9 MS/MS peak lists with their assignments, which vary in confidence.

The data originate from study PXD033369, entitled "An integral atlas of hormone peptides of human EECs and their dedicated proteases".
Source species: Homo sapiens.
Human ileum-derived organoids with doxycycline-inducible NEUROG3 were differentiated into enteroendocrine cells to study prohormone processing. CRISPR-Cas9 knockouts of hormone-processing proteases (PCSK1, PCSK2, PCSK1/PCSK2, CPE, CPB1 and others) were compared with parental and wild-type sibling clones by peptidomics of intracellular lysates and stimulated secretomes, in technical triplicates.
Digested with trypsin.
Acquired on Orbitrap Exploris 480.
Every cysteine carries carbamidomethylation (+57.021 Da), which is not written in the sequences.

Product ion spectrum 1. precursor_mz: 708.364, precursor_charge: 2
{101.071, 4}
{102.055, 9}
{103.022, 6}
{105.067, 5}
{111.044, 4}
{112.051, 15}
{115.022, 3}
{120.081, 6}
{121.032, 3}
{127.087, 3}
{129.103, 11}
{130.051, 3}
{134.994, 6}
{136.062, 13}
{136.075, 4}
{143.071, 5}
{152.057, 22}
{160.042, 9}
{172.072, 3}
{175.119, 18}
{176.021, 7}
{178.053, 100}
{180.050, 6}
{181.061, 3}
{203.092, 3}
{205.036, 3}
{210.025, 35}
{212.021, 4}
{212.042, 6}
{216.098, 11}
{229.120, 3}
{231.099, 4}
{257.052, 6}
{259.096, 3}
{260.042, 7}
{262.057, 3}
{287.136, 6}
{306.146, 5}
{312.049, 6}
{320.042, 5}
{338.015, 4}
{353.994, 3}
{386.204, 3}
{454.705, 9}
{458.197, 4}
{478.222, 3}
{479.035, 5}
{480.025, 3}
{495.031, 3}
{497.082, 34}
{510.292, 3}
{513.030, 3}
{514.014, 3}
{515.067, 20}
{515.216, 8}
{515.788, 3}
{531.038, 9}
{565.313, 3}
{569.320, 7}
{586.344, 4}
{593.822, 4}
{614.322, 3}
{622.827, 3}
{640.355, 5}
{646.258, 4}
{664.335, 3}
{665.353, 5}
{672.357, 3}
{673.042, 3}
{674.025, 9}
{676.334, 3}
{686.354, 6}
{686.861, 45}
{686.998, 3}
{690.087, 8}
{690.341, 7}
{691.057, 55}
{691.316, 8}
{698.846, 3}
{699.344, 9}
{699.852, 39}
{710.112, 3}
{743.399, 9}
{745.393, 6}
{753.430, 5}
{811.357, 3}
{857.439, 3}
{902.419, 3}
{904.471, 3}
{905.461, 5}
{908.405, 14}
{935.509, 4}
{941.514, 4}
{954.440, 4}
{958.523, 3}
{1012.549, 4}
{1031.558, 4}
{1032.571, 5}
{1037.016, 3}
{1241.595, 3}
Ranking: {"[Carbamyl]-GASQAGMLAPGTRR": "less likely"}
Neutral mass: 1414.713 Da
Ion assignments:
- immonium Q, 101.071
- b2, 172.072
- y1, 175.119
- b5, 458.197
- b6, 515.216
- y5-NH3, 569.320
- y5, 586.344
- y12-NH3 2+, 614.322
- y12 2+, 622.827
- y6-NH3, 640.355
- b7, 646.258
- precursor-H2O 2+, 699.344
- precursor-NH3 2+, 699.852
- y7-NH3, 753.430
- y9-NH3, 941.514
- y9, 958.523
- y10-NH3, 1012.549
- b13, 1241.595

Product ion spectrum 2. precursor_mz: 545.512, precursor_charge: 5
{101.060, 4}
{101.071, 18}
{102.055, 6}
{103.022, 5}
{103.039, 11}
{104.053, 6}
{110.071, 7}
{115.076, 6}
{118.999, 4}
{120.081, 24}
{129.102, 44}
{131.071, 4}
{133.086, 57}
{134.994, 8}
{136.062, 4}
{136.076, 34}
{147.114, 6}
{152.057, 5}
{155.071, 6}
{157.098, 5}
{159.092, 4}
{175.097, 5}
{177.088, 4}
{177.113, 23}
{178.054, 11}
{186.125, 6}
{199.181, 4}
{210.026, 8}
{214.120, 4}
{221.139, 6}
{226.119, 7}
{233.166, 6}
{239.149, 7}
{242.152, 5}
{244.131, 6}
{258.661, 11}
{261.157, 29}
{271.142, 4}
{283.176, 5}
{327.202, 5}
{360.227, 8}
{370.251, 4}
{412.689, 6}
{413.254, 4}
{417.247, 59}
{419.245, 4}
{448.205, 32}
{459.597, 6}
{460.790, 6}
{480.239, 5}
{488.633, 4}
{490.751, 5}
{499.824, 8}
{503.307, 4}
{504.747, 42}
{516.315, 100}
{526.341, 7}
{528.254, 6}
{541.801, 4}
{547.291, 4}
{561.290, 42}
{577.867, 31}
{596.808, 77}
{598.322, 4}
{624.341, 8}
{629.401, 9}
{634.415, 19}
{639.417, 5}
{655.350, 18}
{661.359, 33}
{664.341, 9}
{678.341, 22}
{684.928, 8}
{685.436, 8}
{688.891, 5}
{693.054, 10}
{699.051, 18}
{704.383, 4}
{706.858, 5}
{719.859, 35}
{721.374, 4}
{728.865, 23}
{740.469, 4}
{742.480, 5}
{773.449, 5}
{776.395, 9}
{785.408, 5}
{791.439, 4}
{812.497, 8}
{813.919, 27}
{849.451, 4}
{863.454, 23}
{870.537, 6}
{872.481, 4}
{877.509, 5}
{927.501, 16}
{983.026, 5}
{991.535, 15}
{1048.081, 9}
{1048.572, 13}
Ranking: {"N[Deamidated]GQTREHALLAYTLGVKQLIVGVNK": "highly likely"}
Mods: deamidation on N1 | Chemical formula: C121H203N35O36 | Calculated monoisotopic mass: 2722.5130 Da | Neutral mass: 2722.524 Da
Ion assignments:
- immonium Q, 101.071
- immonium E, 102.055
- immonium H, 110.071
- y1-H2O, 129.102
- immonium Y, 136.076
- y1, 147.114
- GV internal, 157.098
- VN-CO internal, 186.125
- VN internal, 214.120
- QL internal, 242.152
- y2-NH3, 244.131
- y5 2+, 258.661
- y2, 261.157
- GVN internal, 271.142
- y3, 360.227
- b7 2+, 412.689
- GVKQ internal, 413.254
- y4, 417.247
- b8 2+, 448.205
- y9 2+, 499.824
- b9 2+, 504.747
- y5, 516.315
- b10 2+, 561.290
- y11 2+, 577.867
- b11 2+, 596.808
- y6, 629.401
- y12 2+, 634.415
- b18 3+, 661.359
- b12 2+, 678.341
- y13 2+, 684.928
- y13 2+ iso1, 685.436
- b19 3+, 699.051
- b13-H2O 2+, 719.859
- b13 2+, 728.865
- y7, 742.480
- b14-H2O 2+, 776.395
- b14 2+, 785.408
- b15 2+, 813.919
- b16 2+, 863.454
- y8, 870.537
- b17 2+, 927.501
- b18-NH3 2+, 983.026
- b18 2+, 991.535
- b19 2+, 1048.081

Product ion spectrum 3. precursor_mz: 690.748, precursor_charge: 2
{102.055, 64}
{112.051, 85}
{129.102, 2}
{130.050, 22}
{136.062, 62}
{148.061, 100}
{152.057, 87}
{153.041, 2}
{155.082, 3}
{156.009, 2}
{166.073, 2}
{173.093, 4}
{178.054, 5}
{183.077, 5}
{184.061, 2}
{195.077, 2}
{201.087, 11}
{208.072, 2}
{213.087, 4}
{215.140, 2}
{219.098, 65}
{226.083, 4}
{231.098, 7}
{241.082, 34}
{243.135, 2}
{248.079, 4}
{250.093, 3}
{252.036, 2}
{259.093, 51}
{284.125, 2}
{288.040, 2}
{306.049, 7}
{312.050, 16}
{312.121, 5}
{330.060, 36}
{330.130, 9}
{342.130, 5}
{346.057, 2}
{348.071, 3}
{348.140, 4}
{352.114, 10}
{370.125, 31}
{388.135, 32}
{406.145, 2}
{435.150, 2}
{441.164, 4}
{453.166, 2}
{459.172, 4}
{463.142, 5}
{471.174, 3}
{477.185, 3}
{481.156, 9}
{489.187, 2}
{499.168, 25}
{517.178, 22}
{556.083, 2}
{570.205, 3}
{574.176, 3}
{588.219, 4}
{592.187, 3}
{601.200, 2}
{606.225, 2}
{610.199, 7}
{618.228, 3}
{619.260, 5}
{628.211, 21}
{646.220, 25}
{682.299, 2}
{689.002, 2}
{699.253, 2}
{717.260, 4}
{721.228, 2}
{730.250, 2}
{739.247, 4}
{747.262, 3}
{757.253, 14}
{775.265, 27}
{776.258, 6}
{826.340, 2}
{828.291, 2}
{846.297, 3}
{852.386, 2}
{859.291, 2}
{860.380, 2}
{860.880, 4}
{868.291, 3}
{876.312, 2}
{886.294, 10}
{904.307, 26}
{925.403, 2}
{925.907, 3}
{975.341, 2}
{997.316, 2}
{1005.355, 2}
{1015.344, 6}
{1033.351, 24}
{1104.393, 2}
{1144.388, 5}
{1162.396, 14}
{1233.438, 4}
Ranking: {"EEEEEEEEEAE": "almost certain"}
Mods: none | Chemical formula: C53H77N11O32 | Calculated monoisotopic mass: 1379.4736 Da | Neutral mass: 1379.481 Da | Peptide ends: one end was not made by the enzyme
Ion assignments:
- a1, 102.055
- y1-H2O, 130.050
- y1, 148.061
- y2-H2O, 201.087
- y2, 219.098
- a2, 231.098
- b2-H2O, 241.082
- b2, 259.093
- y3-H2O, 330.130
- y3, 348.140
- b3-H2O, 370.125
- b3, 388.135
- y4-H2O, 459.172
- y4, 477.185
- a4, 489.187
- b4-H2O, 499.168
- b4, 517.178
- y5-H2O, 588.219
- y5, 606.225
- a5, 618.228
- b5-H2O, 628.211
- b5, 646.220
- y6-H2O, 717.260
- b6-H2O, 757.253
- b6, 775.265
- y7-H2O, 846.297
- a7, 876.312
- b7-H2O, 886.294
- b7, 904.307
- y8-H2O, 975.341
- a8, 1005.355
- b8-H2O, 1015.344
- b8, 1033.351
- y9-H2O, 1104.393
- b9-H2O, 1144.388
- b9, 1162.396
- b10, 1233.438

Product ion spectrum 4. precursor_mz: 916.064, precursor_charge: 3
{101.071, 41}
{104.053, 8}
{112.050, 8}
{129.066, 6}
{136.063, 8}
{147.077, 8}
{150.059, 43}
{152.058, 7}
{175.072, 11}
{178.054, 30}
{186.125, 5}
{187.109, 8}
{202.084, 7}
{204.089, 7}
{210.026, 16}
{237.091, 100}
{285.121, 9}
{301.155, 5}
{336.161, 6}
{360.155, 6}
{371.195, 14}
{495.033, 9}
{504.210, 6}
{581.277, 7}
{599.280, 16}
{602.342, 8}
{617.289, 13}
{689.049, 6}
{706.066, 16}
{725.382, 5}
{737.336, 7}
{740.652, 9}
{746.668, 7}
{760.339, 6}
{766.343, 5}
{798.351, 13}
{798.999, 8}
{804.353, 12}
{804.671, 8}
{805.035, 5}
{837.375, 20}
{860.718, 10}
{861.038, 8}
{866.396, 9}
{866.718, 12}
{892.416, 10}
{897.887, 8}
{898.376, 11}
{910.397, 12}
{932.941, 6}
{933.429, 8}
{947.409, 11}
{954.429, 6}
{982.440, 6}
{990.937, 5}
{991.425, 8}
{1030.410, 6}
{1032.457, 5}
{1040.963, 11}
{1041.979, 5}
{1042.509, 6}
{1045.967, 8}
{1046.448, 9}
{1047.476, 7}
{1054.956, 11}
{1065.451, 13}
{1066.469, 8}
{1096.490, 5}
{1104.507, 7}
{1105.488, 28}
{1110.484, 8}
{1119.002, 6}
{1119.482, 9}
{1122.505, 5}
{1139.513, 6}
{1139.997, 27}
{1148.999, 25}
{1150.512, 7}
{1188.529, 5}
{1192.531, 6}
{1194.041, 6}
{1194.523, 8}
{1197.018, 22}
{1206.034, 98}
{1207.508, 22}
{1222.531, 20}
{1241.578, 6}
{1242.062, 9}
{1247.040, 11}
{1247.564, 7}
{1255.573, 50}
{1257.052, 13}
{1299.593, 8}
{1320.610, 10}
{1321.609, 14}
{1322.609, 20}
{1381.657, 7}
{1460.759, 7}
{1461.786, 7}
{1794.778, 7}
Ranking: {"SSQGGSLPSEEKGHPQEESEESNVSM": "highly likely"}
Mods: none | Chemical formula: C109H172N32O49S | Calculated monoisotopic mass: 2745.1672 Da | Neutral mass: 2745.170 Da | Peptide ends: one end was not made by the enzyme
Ion assignments:
- immonium Q, 101.071
- immonium M, 104.053
- a2, 147.077
- y1, 150.059
- b2, 175.072
- KG internal, 186.125
- VS internal, 187.109
- SN internal, 202.084
- y2, 237.091
- b3-H2O, 285.121
- SNV internal, 301.155
- y3, 336.161
- b4, 360.155
- b6, 504.210
- b7-H2O, 599.280
- b7, 617.289
- precursor-NH3 3+, 910.397
- b18 2+, 932.941
- b20-NH3 2+, 1032.457
- b20 2+, 1040.963
- y19 2+, 1065.451
- b21-H2O 2+, 1096.490
- b21 2+, 1105.488
- b22-H2O 2+, 1139.997
- b22 2+, 1148.999
- y22 2+, 1194.041
- b23-H2O 2+, 1197.018
- b23 2+, 1206.034
- y23 2+, 1222.531
- b24-NH3 2+, 1247.040
- b24 2+, 1255.573
- b14, 1381.657

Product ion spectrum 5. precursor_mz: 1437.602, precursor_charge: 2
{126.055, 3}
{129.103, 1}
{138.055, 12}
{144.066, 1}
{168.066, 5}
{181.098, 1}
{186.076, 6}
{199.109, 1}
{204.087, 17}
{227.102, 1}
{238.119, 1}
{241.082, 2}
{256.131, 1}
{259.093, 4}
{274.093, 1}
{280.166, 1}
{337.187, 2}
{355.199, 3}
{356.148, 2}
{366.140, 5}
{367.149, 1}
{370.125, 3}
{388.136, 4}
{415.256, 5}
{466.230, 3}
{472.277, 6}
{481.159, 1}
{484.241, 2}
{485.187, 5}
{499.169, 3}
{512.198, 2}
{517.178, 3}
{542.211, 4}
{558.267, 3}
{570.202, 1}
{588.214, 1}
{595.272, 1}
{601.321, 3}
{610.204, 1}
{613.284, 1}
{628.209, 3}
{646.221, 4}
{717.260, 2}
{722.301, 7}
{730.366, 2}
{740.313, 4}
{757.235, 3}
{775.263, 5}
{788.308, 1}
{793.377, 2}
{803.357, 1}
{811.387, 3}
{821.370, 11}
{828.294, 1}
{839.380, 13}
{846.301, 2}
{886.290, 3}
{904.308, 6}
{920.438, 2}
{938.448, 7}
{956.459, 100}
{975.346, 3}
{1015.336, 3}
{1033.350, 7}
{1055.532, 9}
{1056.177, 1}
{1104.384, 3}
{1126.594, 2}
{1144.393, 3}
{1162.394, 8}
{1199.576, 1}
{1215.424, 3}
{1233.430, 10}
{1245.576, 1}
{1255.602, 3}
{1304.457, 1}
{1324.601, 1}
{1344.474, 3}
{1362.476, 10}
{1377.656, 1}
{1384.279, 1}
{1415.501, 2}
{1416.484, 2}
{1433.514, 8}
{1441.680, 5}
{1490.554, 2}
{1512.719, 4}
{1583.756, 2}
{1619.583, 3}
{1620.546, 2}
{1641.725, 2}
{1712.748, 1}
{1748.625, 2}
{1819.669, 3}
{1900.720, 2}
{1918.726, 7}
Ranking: {"EEEEEEEEEAEAGEEAVPEEEGPTVV": "almost certain"}
Mods: none | Chemical formula: C117H176N26O58 | Calculated monoisotopic mass: 2873.1622 Da | Neutral mass: 2873.189 Da | Peptide ends: one end was not made by the enzyme
Ion assignments:
- PT-H2O internal, 181.098
- PT internal, 199.109
- PE internal, 227.102
- GPT-H2O internal, 238.119
- b2-H2O, 241.082
- GPT internal, 256.131
- b2, 259.093
- GPTV internal, 355.199
- PEE internal, 356.148
- b3-H2O, 370.125
- b3, 388.136
- y4, 415.256
- y5, 472.277
- PEEE internal, 485.187
- b4-H2O, 499.169
- b4, 517.178
- PEEEG internal, 542.211
- y6, 601.321
- b5-H2O, 628.209
- b5, 646.221
- y7, 730.366
- b6, 775.263
- b7-H2O, 886.290
- b7, 904.308
- y9-H2O, 938.448
- y9, 956.459
- b8-H2O, 1015.336
- b8, 1033.350
- y10, 1055.532
- b9-H2O, 1144.393
- b9, 1162.394
- b10-H2O, 1215.424
- b10, 1233.430
- y12, 1255.602
- b11-H2O, 1344.474
- b11, 1362.476
- b12-H2O, 1415.501
- b12, 1433.514
- y14, 1441.680
- y15, 1512.719
- b14, 1619.583
- b15, 1748.625
- b16, 1819.669
- b17-H2O, 1900.720
- b17, 1918.726

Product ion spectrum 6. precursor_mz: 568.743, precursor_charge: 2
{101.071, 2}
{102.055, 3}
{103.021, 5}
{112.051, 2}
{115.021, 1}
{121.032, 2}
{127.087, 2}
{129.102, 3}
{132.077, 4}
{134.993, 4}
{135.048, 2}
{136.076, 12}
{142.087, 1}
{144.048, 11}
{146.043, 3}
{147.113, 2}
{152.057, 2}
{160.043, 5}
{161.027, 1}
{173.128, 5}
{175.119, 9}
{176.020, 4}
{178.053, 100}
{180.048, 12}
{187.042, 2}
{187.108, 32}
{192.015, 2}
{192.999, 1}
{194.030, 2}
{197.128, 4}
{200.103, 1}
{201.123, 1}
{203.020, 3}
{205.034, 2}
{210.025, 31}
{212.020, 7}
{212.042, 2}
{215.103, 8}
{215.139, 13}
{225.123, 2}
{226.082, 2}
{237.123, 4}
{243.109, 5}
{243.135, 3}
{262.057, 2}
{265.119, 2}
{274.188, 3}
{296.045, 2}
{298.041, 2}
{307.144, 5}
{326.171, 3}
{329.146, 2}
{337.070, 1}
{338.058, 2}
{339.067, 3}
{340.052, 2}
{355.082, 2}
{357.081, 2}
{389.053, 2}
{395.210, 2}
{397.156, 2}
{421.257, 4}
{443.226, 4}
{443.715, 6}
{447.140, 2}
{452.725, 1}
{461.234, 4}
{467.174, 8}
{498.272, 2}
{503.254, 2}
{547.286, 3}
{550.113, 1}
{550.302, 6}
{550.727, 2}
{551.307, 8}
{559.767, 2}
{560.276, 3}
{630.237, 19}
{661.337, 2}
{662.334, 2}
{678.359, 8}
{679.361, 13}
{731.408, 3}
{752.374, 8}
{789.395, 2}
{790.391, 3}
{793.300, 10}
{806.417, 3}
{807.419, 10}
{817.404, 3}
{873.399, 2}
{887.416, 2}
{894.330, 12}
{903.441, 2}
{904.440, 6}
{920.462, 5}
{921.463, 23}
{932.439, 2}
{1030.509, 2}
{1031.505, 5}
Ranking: {"ELTYYCCK": "highly likely"}
Mods: only the fixed ones | Chemical formula: C49H73N11O16S2 | Calculated monoisotopic mass: 1135.4678 Da | Neutral mass: 1135.471 Da | Peptide ends: one end was not made by the enzyme
Ion assignments:
- a1, 102.055
- y1-H2O, 129.102
- immonium Y, 136.076
- y1, 147.113
- a2, 215.139
- b2-H2O, 225.123
- b2, 243.135
- y2, 307.144
- b3-H2O, 326.171
- y5 2+, 397.156
- y3, 467.174
- y4, 630.237
- y5, 793.300

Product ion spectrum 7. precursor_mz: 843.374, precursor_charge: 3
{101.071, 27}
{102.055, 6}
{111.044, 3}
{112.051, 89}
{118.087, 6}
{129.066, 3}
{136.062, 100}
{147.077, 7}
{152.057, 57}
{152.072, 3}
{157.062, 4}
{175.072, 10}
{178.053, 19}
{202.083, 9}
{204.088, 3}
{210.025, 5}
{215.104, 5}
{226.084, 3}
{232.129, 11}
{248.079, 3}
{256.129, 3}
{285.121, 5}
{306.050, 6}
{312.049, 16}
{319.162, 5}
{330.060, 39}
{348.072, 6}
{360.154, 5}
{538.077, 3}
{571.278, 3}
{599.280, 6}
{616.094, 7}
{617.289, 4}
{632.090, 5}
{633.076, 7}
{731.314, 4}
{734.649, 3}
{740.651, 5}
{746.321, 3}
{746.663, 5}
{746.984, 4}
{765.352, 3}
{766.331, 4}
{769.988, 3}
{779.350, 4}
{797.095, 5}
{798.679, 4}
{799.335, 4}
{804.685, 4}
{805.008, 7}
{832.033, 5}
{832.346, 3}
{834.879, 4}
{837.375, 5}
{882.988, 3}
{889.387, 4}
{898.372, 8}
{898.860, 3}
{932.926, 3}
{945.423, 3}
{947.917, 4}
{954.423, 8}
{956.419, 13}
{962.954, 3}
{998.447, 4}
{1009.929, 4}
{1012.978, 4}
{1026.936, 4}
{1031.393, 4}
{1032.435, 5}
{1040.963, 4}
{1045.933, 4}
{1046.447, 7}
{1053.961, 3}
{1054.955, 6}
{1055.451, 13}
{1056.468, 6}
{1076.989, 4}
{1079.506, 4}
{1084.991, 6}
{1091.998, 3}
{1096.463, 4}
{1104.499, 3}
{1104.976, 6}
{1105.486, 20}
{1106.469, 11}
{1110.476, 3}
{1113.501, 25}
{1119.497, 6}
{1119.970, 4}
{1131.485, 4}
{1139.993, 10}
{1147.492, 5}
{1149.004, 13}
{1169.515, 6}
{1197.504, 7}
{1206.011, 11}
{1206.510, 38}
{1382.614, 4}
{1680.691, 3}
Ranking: {"SSQGGSLPSEEKGHPQEESEESNV": "highly likely"}
Mods: none | Chemical formula: C101H158N30O46 | Calculated monoisotopic mass: 2527.0946 Da | Neutral mass: 2527.100 Da | Peptide ends: one end was not made by the enzyme
Ion assignments:
- immonium Q, 101.071
- immonium E, 102.055
- y1, 118.087
- a2, 147.077
- b2-H2O, 157.062
- b2, 175.072
- GGS internal, 202.083
- y2-NH3, 215.104
- y2, 232.129
- b3-H2O, 285.121
- y3, 319.162
- b4, 360.154
- PSEEK internal, 571.278
- b7-H2O, 599.280
- b7, 617.289
- precursor-H2O 3+, 837.375
- b18 2+, 932.926
- y17-NH3 2+, 947.917
- y17 2+, 956.419
- y18 2+, 1012.978
- b20-NH3 2+, 1032.435
- b20 2+, 1040.963
- y19 2+, 1056.468
- y20 2+, 1084.991
- b21-H2O 2+, 1096.463
- y21-H2O 2+, 1104.499
- y21-NH3 2+, 1104.976
- b21 2+, 1105.486
- y21 2+, 1113.501
- b22-H2O 2+, 1139.993
- y10, 1147.492
- b22 2+, 1149.004
- b23-NH3 2+, 1197.504
- b23 2+, 1206.011

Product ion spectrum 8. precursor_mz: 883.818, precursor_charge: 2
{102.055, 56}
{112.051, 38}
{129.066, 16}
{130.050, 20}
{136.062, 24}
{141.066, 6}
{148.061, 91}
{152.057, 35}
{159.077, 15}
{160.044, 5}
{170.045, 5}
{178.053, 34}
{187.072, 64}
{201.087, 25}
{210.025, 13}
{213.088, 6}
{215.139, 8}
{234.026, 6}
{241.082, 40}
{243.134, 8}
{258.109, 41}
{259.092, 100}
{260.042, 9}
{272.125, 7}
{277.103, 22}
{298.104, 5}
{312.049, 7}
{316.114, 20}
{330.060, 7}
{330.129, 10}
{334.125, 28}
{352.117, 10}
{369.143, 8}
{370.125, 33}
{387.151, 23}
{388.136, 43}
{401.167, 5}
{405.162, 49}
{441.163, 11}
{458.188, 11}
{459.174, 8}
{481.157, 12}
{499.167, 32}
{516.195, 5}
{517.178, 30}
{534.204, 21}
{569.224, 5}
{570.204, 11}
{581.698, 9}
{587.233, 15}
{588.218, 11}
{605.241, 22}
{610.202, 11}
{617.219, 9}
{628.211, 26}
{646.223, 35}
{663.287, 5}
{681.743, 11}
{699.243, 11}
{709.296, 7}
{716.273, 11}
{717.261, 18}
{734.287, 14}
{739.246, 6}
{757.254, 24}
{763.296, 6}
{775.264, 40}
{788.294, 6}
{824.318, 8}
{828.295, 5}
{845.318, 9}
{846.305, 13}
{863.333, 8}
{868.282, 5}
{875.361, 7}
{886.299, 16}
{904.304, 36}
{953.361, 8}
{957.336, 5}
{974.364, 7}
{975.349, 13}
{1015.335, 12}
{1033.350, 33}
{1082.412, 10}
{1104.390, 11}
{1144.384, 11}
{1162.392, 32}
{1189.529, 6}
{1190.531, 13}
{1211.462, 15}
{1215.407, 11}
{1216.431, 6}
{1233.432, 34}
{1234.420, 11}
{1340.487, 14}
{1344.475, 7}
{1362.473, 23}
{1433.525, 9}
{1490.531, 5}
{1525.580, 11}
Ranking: {"EEEEEEEEEAEAGEE": "almost certain"}
Mods: none | Chemical formula: C68H99N15O40 | Calculated monoisotopic mass: 1765.6174 Da | Neutral mass: 1765.621 Da | Peptide ends: one end was not made by the enzyme
Ion assignments:
- a1, 102.055
- AG internal, 129.066
- y1-H2O, 130.050
- y1, 148.061
- GE-CO internal, 159.077
- GE internal, 187.072
- EA internal, 201.087
- b2-H2O, 241.082
- EAG internal, 258.109
- b2, 259.092
- AEA internal, 272.125
- y2, 277.103
- y3-H2O, 316.114
- EEA internal, 330.129
- y3, 334.125
- b3-H2O, 370.125
- y4-H2O, 387.151
- b3, 388.136
- EAEA internal, 401.167
- y4, 405.162
- EEEA internal, 459.174
- b4-H2O, 499.167
- y5-H2O, 516.195
- b4, 517.178
- y5, 534.204
- y6-H2O, 587.233
- y6, 605.241
- b5-H2O, 628.211
- b5, 646.223
- y7-H2O, 716.273
- y7, 734.287
- b6-H2O, 757.254
- b6, 775.264
- y8-H2O, 845.318
- y8, 863.333
- b7-H2O, 886.299
- b7, 904.304
- y9-H2O, 974.364
- b8-H2O, 1015.335
- b8, 1033.350
- b9-H2O, 1144.384
- b9, 1162.392
- b10, 1233.432
- b11, 1362.473
- b13, 1490.531

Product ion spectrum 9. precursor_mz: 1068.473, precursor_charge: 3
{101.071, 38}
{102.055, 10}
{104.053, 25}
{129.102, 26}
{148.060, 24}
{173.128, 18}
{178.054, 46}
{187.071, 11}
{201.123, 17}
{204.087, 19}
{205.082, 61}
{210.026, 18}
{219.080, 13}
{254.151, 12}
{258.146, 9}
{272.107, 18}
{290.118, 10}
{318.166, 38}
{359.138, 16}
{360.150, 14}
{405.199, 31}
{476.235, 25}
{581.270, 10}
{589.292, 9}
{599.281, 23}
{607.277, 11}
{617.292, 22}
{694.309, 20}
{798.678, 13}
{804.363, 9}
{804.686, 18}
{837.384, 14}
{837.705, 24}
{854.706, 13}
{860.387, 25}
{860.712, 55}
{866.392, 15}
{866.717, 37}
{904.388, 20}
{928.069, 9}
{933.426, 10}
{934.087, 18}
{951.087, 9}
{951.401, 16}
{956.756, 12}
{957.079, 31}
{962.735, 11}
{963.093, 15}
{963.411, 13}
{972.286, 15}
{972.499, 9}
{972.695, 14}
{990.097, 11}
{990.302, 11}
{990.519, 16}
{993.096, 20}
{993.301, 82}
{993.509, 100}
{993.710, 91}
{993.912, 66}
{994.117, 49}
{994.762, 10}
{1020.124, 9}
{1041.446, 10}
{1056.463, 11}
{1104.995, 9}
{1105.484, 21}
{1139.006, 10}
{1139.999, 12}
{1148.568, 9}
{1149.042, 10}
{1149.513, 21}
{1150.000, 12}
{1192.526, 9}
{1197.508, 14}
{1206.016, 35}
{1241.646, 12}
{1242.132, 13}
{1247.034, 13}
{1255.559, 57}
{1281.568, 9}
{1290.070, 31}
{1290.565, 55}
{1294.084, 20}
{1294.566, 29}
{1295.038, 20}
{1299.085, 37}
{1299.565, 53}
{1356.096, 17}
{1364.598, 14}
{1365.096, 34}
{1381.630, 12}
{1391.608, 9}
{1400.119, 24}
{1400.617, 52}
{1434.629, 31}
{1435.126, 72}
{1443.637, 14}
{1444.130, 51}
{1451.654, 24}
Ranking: {"SSQGGSLPSEEKGHPQEESEESNVSMASLGE": "highly likely"}
Mods: none | Chemical formula: C128H203N37O57S | Calculated monoisotopic mass: 3202.3844 Da | Neutral mass: 3202.397 Da | Peptide ends: one end was not made by the enzyme
Ion assignments:
- immonium Q, 101.071
- immonium E, 102.055
- immonium M, 104.053
- y1, 148.060
- y2-H2O, 187.071
- y2, 205.082
- GSL internal, 258.146
- SMA-H2O internal, 272.107
- SMA internal, 290.118
- y3, 318.166
- b4, 360.150
- y4, 405.199
- y5, 476.235
- a7, 589.292
- b7-H2O, 599.281
- y6, 607.277
- b7, 617.292
- y7, 694.309
- b11-H2O, 1041.446
- b21 2+, 1105.484
- b22-H2O 2+, 1139.999
- b23-NH3 2+, 1197.508
- b23 2+, 1206.016
- b24-NH3 2+, 1247.034
- b24 2+, 1255.559
- b25-H2O 2+, 1290.070
- b25-NH3 2+, 1290.565
- y24 2+, 1294.084
- b25 2+, 1299.085
- b26-NH3 2+, 1356.096
- b26 2+, 1364.598
- b26 2+ iso1, 1365.096
- b14, 1381.630
- b27-NH3 2+, 1391.608
- b27 2+, 1400.119
- b27 2+ iso1, 1400.617
- b28-H2O 2+, 1434.629
- b28-NH3 2+, 1435.126
- b28 2+, 1443.637